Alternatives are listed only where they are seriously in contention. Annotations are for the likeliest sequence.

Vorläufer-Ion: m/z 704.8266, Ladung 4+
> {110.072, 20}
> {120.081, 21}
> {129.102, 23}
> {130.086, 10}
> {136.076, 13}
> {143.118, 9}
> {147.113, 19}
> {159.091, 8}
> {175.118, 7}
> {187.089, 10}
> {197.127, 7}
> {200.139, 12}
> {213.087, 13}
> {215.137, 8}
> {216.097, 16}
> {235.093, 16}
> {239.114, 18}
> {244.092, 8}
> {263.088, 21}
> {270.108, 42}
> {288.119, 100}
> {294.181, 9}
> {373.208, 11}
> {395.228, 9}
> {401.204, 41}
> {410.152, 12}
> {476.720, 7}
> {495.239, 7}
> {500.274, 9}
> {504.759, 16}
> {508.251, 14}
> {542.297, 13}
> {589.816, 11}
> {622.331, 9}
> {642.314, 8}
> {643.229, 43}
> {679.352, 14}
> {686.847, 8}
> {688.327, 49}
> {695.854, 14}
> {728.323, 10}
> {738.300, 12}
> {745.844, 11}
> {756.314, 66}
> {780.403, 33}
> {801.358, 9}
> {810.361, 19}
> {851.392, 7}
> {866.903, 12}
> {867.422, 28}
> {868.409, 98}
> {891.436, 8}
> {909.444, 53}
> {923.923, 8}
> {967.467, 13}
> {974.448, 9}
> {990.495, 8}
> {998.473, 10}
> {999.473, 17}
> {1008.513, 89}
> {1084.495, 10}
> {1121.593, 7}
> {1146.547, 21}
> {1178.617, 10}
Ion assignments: 110.072 (immonium H) | 120.081 (immonium F) | 129.102 (y1-H2O) | 130.086 (y1-NH3) | 147.113 (y1) | 239.114 (b2) | 476.720 (b9-H2O 2+) | 495.239 (y5) | 508.251 (int(PSSHV)) | 642.314 (y6) | 643.229 (b6) | 688.327 (y13 2+) | 728.323 (a7) | 738.300 (b7-H2O) | 745.844 (y14 2+) | 756.314 (b7) | 801.358 (y15-H2O 2+) | 810.361 (y15 2+) | 851.392 (b8-H2O) | 866.903 (y16 2+) | 868.409 (y8) | 923.923 (y17 2+) | 967.467 (y9) | 974.448 (y18 2+) | 1084.495 (b10)
Top hit: THSDSDILTNIEDPSSHVPEFSSSSK - 0.99
Mods: none | Chemical formula: C118H182N32O48 | Calculated monoisotopic mass: 2815.2784 Da | Intensity explained: 41% | Bond coverage: 14 of 25 | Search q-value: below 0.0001 | Residues whose order the peaks leave open: T1-H2, S3-D6, P14-H17, P19-E20

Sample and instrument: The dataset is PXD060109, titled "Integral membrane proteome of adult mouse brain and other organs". Organism(s): Mus musculus. The peptides come from proteins digested with trypsin.